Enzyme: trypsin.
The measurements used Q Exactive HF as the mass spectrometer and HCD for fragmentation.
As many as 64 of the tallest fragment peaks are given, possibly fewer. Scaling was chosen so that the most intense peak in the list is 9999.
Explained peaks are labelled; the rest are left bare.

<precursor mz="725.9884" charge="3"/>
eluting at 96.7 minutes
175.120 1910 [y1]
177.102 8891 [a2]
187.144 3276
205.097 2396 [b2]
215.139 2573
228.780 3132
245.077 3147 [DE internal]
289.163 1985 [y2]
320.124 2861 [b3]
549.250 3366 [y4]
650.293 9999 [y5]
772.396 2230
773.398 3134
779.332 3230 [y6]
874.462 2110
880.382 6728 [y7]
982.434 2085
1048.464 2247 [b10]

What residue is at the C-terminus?
Arginine, R.

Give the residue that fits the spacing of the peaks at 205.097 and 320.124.
The peaks are 115.027 apart, matching aspartate (D) with residue mass 115.027.

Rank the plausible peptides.
GFDELGGKDEFTTETMENR
Estimated probability: 99%

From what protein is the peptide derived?
Thioredoxin domain-containing protein 9 (txdc-9, Q11183), residues 155 to 173.

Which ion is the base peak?
It is y5 at m/z 650.293: the last 5 residues (TMENR), charge 1+.

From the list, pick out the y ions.
y1, y2, y4, y5, y6 and y7.